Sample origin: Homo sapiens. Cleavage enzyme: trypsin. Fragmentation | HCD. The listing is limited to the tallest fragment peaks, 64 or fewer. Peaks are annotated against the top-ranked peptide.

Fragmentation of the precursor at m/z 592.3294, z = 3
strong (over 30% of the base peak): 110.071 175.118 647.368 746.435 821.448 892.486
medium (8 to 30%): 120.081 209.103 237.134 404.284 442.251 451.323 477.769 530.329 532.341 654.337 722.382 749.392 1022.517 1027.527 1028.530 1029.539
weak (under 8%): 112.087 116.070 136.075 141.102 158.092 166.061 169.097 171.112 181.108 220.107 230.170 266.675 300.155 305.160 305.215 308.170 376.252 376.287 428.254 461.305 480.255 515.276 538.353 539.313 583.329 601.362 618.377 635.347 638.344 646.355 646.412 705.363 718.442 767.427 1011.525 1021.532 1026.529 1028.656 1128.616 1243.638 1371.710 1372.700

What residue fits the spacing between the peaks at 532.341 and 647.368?
A gap of 115.027 fits aspartate (D), residue mass 115.027.

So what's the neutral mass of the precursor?
1773.966 Da, obtained as 3 × (m/z − 1.00728).

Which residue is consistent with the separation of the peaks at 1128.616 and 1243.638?
Subtraction gives 115.022, which matches the residue mass of aspartate (D) (115.027).

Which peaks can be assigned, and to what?
110.071 -> immonium H, 112.087 -> immonium R-17, 120.081 -> immonium F, 158.092 -> y1-17, 171.112 -> internal AV, 175.118 -> y1, 181.108 -> internal HA-28, 209.103 -> internal HA, 237.134 -> internal VH, 300.155 -> internal AVE, 305.160 -> y2-17, 305.215 -> whole tag, 308.170 -> internal VHA, 376.287 -> a1, 404.284 -> b1, 442.251 -> b5^2, 477.769 -> b6^2, 480.255 -> y4, 515.276 -> y9^2, 532.341 -> b2, 647.368 -> b3, 718.442 -> a4, 722.382 -> y6, 746.435 -> b4, 821.448 -> y7, 892.486 -> y8, 1029.539 -> y9, 1128.616 -> y10, 1243.638 -> y11, 1371.710 -> y12

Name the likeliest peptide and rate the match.
[+304.2071]-VQDVHAVEISAFR
Conf.: 99%

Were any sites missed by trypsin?
None were missed.

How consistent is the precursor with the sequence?
The calculated m/z equals 592.3306; accordingly, the error equals -1.9 ppm.

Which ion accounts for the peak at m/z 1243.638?
It is y11 at m/z 1243.638: the last 11 residues (DVHAVEISAFR), charge 1+.

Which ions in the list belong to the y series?
y1, y4, y6, y7, y8, y9, y10, y11 and y12.